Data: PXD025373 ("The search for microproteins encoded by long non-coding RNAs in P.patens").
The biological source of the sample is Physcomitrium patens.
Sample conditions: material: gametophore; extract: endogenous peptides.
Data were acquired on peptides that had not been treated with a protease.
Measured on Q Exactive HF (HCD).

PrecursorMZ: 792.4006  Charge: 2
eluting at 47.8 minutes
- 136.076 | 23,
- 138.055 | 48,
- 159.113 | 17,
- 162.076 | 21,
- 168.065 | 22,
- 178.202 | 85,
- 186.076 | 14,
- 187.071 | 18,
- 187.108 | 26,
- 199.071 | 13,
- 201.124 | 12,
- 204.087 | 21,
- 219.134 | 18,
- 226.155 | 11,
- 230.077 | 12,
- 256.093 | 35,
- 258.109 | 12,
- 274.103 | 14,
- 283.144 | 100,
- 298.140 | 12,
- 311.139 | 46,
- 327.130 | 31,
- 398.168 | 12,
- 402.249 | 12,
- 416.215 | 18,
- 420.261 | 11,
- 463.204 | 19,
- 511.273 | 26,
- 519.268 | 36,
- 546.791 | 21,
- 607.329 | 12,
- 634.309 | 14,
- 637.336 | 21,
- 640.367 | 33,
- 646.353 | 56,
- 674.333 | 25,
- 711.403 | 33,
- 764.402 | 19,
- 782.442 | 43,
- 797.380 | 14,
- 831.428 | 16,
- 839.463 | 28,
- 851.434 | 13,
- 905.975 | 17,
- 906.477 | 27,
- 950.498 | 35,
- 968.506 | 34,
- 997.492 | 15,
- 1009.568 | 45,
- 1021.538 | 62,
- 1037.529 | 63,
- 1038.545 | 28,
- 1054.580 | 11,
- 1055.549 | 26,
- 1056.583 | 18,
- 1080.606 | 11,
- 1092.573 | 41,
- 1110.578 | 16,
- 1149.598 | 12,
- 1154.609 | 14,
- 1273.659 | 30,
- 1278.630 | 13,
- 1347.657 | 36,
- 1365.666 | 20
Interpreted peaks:
219.13,y2 +VT
634.31,y7
1273.66,y13
637.34,y13(2+)
311.14,b2 +FY
764.40,b6
851.43,b7 +S
950.50,b8 +V
1021.54,b9 +A
511.27,b9(2+)
1092.57,b10 +A
546.79,b10(2+)
1149.60,b11 +G
1278.63,b12 +E
1365.67,b13 +S
201.12,y2-H2O
1347.66,b13-H2O
674.33,b13-H2O(2+)
283.14,a2
256.09,internal GES-H2O
258.11,internal AGE
274.10,internal GES
640.37,internal PKDISV
136.08,immonium Y
Top hit: FYPKDISVAAGESVT - 0.99
Modified residues: none
Elemental formula: C72H110N16O24
Share of listed intensity explained: 41%
Backbone bonds with an ion: 9 of 14
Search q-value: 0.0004
Measured neutral mass: 1582.787 Da
Stretches of unproven order: F1-Y2, P3-I6, V14-T15